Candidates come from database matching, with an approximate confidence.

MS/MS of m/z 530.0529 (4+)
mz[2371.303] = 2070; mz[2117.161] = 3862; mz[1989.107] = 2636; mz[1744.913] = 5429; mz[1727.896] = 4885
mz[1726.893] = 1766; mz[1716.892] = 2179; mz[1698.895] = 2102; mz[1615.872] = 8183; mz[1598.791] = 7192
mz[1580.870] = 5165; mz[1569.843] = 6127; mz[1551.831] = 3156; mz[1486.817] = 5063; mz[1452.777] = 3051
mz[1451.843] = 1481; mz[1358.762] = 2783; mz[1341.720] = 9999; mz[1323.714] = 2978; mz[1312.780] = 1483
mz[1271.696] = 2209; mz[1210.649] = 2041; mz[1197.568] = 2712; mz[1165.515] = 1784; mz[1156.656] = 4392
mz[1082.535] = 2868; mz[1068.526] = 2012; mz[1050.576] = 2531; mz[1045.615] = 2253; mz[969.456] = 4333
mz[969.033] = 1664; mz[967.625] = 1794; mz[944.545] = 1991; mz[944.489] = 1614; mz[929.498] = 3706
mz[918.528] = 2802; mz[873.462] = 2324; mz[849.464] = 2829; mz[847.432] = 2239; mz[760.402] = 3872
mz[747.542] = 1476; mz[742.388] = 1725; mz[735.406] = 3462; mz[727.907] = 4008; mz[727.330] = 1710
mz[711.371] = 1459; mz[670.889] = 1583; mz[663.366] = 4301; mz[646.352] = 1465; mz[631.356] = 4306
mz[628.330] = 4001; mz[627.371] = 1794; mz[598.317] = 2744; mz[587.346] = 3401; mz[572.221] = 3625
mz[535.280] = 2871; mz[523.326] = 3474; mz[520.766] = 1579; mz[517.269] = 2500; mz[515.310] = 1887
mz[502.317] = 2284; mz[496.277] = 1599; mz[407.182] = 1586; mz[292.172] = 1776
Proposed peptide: KKYKDIIRQPSEEEIIK
Posterior probability: 99%
Elemental formula: C95H161N25O29 | Error: -3.2 ppm | Explained intensity: 62% | Taxon: Rattus norvegicus | Observed mass: 2116.182 Da | Order not fixed by the main ion series: K2-Y3, I7-R8, I16-K17
Peak annotations:
- 407.182: internal-YKD
- 496.277: b12^3
- 502.317: y4
- 523.326: b8^2
- 535.280: internal-KYKD
- 572.221: internal-PSEEE
- 587.346: b9^2
- 627.371: b10-NH3^2
- 631.356: y5
- 646.352: b5-NH3
- 663.366: b5
- 670.889: b11-NH3^2
- 727.907: y12^2
- 735.406: b12-NH3^2
- 742.388: y6-H2O
- 760.402: y6
- 847.432: y7
- 849.464: y14^2
- 929.498: b15^2
- 944.489: y8
- 1045.615: b8
- 1156.656: b9-NH3
- 1210.649: y10-H2O
- 1323.714: y11-H2O
- 1341.720: y11
- 1486.817: b12
- 1551.831: y13-H2O
- 1569.843: y13
- 1615.872: b13
- 1716.892: a14
- 1726.893: b14-H2O
- 1727.896: b14-NH3
- 1744.913: b14
- 1989.107: y16
- 2117.161: p

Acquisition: In terms of species, the sample is from Rattus norvegicus. Sample details: material: striatal slice releasate; extract: C18 microbead capture. These are peptides measured without any protease digest. Spectrometer: timsTOF Pro 2.